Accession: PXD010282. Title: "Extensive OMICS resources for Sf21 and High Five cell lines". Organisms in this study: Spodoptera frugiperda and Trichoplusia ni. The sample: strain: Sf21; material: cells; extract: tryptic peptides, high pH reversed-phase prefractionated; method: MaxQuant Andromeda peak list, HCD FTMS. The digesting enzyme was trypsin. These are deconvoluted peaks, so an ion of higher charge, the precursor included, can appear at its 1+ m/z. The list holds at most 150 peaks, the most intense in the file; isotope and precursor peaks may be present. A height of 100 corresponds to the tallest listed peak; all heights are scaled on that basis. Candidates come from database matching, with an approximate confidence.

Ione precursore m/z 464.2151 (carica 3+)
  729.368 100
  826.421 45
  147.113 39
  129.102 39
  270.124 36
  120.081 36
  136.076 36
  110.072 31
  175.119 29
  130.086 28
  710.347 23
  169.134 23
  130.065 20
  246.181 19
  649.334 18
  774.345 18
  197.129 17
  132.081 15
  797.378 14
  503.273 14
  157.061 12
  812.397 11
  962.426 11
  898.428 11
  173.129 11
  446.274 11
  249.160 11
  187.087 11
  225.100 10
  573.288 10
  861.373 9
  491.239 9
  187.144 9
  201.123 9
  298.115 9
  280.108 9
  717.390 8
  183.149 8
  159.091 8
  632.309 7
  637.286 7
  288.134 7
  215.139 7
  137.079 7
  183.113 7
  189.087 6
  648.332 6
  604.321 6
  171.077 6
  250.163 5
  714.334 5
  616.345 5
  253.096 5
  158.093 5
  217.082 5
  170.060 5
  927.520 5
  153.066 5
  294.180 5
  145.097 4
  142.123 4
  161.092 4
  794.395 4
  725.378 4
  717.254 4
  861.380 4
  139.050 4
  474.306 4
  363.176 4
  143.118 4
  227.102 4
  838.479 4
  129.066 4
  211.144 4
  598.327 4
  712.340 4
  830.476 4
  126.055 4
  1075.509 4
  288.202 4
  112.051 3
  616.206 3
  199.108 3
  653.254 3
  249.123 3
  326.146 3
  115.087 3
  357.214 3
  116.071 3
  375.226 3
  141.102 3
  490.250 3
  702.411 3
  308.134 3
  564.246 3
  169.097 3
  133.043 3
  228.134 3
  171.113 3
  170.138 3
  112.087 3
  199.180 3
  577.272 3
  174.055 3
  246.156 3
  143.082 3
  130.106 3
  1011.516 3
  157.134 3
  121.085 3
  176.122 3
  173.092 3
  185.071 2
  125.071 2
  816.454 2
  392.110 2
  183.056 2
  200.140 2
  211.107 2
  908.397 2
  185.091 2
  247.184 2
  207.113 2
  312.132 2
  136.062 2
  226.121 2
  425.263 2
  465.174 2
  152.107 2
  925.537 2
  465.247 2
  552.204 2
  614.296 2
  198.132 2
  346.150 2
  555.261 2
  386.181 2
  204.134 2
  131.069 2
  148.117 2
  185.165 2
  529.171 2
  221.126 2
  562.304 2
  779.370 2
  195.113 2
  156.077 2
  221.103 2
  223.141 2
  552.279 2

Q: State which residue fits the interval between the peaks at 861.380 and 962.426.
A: They sit 101.046 apart, and that matches threonine (T) (residue mass 101.048).

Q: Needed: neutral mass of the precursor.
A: (m/z − 1.00728) × 3 = 1389.623 Da.

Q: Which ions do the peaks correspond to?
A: y1 at 147.113 | y2 at 246.181 | y3 at 375.226 | y4 at 490.250 | y5 at 637.286 | y6 at 774.345 | y7 at 861.380 | y8 at 962.426 | y9 at 1075.509 | y1-H2O at 129.102 | y1-NH3 at 130.086 | y3-H2O at 357.214 | y5-CH4SO at 573.288 | y6-CH4SO at 710.347 | y7-CH4SO at 797.378 | y8-CH4SO at 898.428 | y9-CH4SO at 1011.516 | b2-H2O at 298.115 | a2 at 288.134 | H immonium at 110.072 | W immonium at 159.091 | y1-H2O isotope at 130.106 | y1 isotope at 148.117 | y2 isotope at 247.184

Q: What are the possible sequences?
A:
1. EWLTSHM(+15.99)DEVK (confident, 99%)